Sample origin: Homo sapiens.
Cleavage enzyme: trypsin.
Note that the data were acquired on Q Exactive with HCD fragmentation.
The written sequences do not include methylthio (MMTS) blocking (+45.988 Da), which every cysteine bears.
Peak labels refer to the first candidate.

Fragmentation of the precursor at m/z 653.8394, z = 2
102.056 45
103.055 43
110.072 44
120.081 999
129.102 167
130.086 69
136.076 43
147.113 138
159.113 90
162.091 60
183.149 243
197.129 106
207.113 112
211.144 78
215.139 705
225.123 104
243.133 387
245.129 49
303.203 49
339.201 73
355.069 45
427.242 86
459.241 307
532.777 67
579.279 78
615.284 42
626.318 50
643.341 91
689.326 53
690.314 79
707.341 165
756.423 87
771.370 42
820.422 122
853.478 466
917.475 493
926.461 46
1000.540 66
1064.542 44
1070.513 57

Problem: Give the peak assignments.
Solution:
147.11	y1 +K
303.20	y3 +GV
579.28	y5 +M[+15.9949]E
707.34	y6 +Q
820.42	y7 +I
917.48	y8 +P
459.24	y8^2
1064.54	y9 +F
532.78	y9^2
243.13	b2 +EL
129.10	y1-18
130.09	y1-17
643.34	y6-64
689.33	y6-18
690.31	y6-17
756.42	y7-64
853.48	y8-64
427.24	y8-64^2
1000.54	y9-64
225.12	b2-18
102.06	a1
215.14	a2
183.15	internal PI-28
211.14	internal PI
245.13	internal FP
339.20	internal PIQ
615.28	internal PIQM[+15.9949]E
120.08	imm. F

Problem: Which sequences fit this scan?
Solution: ELFPIQM[+15.9949]EGVK, 99%

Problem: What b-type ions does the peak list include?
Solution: b2.

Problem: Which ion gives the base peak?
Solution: m/z 120.081: imm. F, the immonium ion of phenylalanine.

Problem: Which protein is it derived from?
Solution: Mitochondrial import receptor subunit TOM40 homolog (TOMM40, O96008), residues 92 to 102.